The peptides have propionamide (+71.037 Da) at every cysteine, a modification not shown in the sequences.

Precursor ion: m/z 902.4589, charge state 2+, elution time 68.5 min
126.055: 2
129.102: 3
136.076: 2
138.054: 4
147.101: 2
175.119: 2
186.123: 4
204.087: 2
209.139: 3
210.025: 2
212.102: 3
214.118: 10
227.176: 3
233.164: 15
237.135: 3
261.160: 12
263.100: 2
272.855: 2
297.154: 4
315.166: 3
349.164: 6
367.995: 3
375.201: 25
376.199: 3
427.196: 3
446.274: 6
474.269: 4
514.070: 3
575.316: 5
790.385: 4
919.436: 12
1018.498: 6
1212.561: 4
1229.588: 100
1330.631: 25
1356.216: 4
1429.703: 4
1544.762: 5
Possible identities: {"FLNVTPNVEVNVECR": "very high, 99%"}
Chemical formula: C78H126N22O25S; Backbone bonds with an ion: 9 of 14; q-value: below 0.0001; Order taken from the database: F1-L2, P6-N7, V10-E13
Ion assignments: 1229.59 -> y10, 1330.63 -> y11, 375.20 -> b3, 233.16 -> a2, 261.16 -> b2, 919.44 -> y7, 214.12 -> internal NV, 349.16 -> y2, 446.27 -> a4, 1018.50 -> y8, 575.32 -> b5, 474.27 -> b4, 790.39 -> y6, 1429.70 -> y12, 297.15 -> internal NVT-H2O, 1212.56 -> y10-NH3, 186.12 -> internal NV-CO, 315.17 -> internal NVT, 212.10 -> internal PN, 175.12 -> y1

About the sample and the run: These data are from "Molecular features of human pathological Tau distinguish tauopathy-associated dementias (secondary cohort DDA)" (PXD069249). Biological source: Homo sapiens. Sample conditions: material: brain tissue, Brodmann area 39; extract: sarkosyl-insoluble fraction; clinical group: Pick's disease. The sample was digested using trypsin. Spectra from Q Exactive HF, fragmentation method HCD.